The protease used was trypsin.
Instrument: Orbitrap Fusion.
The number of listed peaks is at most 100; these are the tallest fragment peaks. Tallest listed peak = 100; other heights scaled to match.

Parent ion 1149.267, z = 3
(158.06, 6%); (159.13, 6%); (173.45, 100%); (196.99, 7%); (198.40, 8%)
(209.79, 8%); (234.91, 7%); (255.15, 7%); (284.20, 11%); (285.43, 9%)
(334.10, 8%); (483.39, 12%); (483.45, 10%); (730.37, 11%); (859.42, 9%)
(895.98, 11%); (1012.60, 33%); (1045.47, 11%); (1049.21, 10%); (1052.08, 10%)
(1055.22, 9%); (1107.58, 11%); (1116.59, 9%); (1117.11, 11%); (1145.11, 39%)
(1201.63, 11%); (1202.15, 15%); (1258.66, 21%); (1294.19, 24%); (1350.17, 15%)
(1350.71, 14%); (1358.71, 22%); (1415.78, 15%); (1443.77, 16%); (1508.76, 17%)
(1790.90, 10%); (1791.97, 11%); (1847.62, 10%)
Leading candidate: ALVM[Oxidation]EGLEANLGEQAIFDFGQALPVKEEVLAK
Conf.: very likely, 90%
PTMs: oxidation on M4 | Explained intensity: 48% | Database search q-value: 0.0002 | Protein match: Pyruvate:ferredoxin (Flavodoxin) oxidoreductase (nifJ, A0ABV1D9L2) | Order not fixed by the main ion series: A1-V3, M4-E5, G6-L7, Q14-I16, F17-L23, P24-E28, V29-K32
Peak assignments:
ion	m/z
y9	1012.60
y16^2	895.98
y19^2 +QAI	1052.08
y20^2 +E	1116.59
y21^2 +G	1145.11
y22^2 +L	1201.63
y23^2 +N	1258.66
y24^2 +A	1294.19
y25^2 +E	1358.71
y27^2 +GL	1443.77
b3 +ALV	284.20
b7	730.37
b8 +E	859.42
b28^2	1508.76
y20-H2O^2	1107.58
y25-NH3^2	1350.17
internal M[Oxidation]EG	334.10